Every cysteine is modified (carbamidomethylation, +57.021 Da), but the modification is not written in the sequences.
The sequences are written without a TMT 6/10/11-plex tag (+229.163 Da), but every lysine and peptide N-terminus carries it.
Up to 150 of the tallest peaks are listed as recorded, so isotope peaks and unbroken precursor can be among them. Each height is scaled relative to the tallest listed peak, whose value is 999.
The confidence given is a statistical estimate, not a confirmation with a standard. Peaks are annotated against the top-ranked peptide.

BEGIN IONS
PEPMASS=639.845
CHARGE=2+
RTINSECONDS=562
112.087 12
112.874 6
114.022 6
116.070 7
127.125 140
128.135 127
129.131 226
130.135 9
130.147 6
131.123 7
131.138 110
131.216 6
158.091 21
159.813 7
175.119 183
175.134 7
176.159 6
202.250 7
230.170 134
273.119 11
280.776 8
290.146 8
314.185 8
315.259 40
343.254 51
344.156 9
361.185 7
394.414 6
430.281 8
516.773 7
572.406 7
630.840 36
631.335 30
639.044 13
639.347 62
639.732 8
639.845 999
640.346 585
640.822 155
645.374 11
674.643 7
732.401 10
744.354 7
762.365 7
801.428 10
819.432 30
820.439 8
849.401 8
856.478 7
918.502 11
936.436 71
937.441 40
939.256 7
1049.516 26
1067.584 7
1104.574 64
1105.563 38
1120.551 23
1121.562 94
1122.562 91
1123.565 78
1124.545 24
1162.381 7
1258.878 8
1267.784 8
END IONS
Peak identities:
639.845 → parent++
640.346 → parent++ M+1
129.131 → tag reporter
175.119 → y(1)+
127.125 → tag reporter
230.170 → tag ion
128.135 → tag reporter
131.138 → tag reporter
936.436 → y(9)+
1104.574 → b(9)+
343.254 → b(1)+
315.259 → a(1)+
937.441 → y(9)+ M+1
630.840 → parent-H2O++
819.432 → b(6)+
158.091 → y(1)-NH3+
112.087 → immonium R-NH3
645.374 → b(4)+
273.119 → y(2)-NH3+
918.502 → b(7)+
732.401 → b(5)+
801.428 → b(6)-H2O+
344.156 → y(3)-NH3+
130.135 → tag reporter
849.401 → y(8)+
290.146 → y(2)+
430.281 → b(2)+
820.439 → b(6)+ M+1
762.365 → y(7)+
361.185 → y(3)+
744.354 → y(7)-H2O+
130.147 → tag reporter
Rank 1: ISSQSSVADR
Conf.: very high, 99%
Modifications: only the fixed ones; Molecular formula: C49[13C]4H92N15[15N]O20; Matched intensity: 79%; Bond coverage: 9 of 9; Precursor neutral mass: 1277.675 Da

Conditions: The sample was prepared from Qipengyuania flava. Cells lysed in 8 M urea with sonication, reduced, alkylated and digested with trypsin; TMT labelled; high-pH reversed-phase fractionation into 18 fractions; nanoLC-MS/MS on a Q Exactive Plus with an EASY-nLC 1000. The sample: strain: 21-3; genome: CP032228; material: cells; genotype: wild type; medium: 2216E marine broth in artificial seawater. Cleaved with trypsin. The fragmentation method was HCD, and the measurements were made on Q Exactive Plus.